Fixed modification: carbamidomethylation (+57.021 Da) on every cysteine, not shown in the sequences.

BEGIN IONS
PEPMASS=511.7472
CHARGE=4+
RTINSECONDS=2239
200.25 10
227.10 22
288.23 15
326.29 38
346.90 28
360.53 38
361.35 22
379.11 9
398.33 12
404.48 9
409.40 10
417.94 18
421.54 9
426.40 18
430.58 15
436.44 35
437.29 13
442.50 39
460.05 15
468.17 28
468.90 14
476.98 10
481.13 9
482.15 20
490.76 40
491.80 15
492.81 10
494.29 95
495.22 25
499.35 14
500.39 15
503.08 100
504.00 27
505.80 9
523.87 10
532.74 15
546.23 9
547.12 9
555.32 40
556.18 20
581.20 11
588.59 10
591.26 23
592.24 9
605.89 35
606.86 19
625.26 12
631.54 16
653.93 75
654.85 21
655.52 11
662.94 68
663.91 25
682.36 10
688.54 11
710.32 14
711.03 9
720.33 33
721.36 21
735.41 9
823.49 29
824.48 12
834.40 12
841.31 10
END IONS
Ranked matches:
- K[+6.0201]PFDPENTEEAEFHVDK[+6.0201]	confident, 99%
Calculated monoisotopic mass: 2042.9624 Da; Precursor error: -1.3 ppm; Intensity explained: 39%; Backbone bonds with an ion: 8 of 16; Protein: Alpha-1-antitrypsin 1-2 (Serpina1b, P22599); Location: 214-230; Taxon: Mus musculus; Observed mass: 2042.960 Da
Peak identities: 326.29 (y5++), 360.53 (b6++), 379.11 (b3), 442.50 (y11+++), 468.17 (b8++), 490.76 (y8++), 494.29 (b4), 495.22 (b4 isotope), 532.74 (b9++), 555.32 (y9++), 591.26 (b5), 592.24 (b5 isotope), 605.89 (y10++), 662.94 (y11++), 720.33 (b6), 834.40 (b7)

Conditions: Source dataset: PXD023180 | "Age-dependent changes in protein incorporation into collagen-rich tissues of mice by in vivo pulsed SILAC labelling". The sample was taken from Mus musculus. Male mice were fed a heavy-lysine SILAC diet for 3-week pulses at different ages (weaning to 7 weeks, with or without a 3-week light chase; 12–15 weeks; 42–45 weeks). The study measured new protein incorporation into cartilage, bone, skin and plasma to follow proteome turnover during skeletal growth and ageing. Bone/cartilage: DTT/IAA, 4 M GuHCl, trypsin; plasma and cryomilled skin: urea/SDS extraction, methanol/chloroform precipitation, trypsin; C18 SPE. Nano-LC (50 cm EASY-Spray, 60 min gradient) on Orbitrap Fusion Lumos or Q Exactive HF. Conditions of this sample: treatment: pulsed SILAC heavy lysine diet. Digest: trypsin. Fragment ions were generated by CID. MS2 resolution: low (0.5 m/z tolerance).